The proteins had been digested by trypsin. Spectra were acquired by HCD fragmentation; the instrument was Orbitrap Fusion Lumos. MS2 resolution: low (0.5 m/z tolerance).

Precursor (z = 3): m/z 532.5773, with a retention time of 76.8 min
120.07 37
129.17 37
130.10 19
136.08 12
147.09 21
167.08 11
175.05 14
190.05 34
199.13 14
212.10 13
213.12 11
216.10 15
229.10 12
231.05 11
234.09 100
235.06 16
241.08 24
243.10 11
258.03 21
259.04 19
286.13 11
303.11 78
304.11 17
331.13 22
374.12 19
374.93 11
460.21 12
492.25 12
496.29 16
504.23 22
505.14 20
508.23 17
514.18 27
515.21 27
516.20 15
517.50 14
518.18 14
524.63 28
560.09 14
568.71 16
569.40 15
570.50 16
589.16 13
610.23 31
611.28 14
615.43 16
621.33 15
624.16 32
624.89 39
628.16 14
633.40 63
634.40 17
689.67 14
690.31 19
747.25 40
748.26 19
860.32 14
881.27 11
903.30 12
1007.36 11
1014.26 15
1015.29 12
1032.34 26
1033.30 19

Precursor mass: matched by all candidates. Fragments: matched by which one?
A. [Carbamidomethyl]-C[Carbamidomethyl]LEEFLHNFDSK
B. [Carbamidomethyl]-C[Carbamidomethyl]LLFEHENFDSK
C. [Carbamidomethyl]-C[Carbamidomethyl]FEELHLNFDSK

Candidate A: [Carbamidomethyl]-C[Carbamidomethyl]LEEFLHNFDSK.

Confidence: highly likely, 90%
Annotated peaks: 234.09 y2, 303.11 a2, 633.40 y10^2, 747.25 y6, 120.07 imm(F), 190.05 a1, 624.16 b9^2, 610.23 y5, 331.13 b2, 504.23 y8^2, 147.09 y1, 748.26 y6 M+1, 690.31 y11^2, 374.12 y6^2, 568.71 y9^2, 615.43 b9-H2O^2, 496.29 y4, 216.10 y2-H2O, 611.28 y5 M+1, 860.32 y7, 175.05 y3^2, 589.16 b4, 460.21 b3 or y11^3, 1007.36 y8